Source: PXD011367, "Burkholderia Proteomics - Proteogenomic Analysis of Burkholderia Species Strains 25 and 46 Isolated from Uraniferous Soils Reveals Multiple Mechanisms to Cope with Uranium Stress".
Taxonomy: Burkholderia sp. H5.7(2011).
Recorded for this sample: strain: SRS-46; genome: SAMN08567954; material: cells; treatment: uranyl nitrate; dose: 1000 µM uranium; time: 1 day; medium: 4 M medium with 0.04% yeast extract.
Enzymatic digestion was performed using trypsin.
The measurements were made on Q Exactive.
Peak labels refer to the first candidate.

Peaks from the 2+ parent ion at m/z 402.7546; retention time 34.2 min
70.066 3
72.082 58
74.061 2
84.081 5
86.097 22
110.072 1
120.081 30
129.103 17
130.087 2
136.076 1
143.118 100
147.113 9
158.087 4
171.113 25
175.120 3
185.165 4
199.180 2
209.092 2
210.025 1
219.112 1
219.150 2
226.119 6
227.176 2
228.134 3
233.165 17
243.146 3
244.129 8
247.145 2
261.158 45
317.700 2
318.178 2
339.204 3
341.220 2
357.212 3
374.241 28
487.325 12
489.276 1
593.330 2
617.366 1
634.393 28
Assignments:
143.118 → a(2)
72.082 → V immonium
261.158 → y(2)
120.081 → F immonium
634.393 → y(5)
374.241 → y(3)
171.113 → b(2)
86.097 → L/I immonium
129.103 → y(1)-18
487.325 → y(4)
147.113 → y(1)
244.129 → y(2)-17
84.081 → K-17 immonium
357.212 → y(3)-17
243.146 → y(2)-18
228.134 → int LN
130.087 → y(1)-17
219.150 → int VF-28
318.178 → b(3)
199.180 → int LL-28
247.145 → int VF
341.220 → int LLN
227.176 → int LL
317.700 → y(5)^2
617.366 → y(5)-17
Peptide: AVFLLNK (prob. 0.99)
Elemental formula: C39H65N9O9
Calculated monoisotopic mass: 803.4905 Da
Mass error: +5.1 ppm
Cleavages seen: 5 of 6
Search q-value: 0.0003
Order taken from the database: A1-V2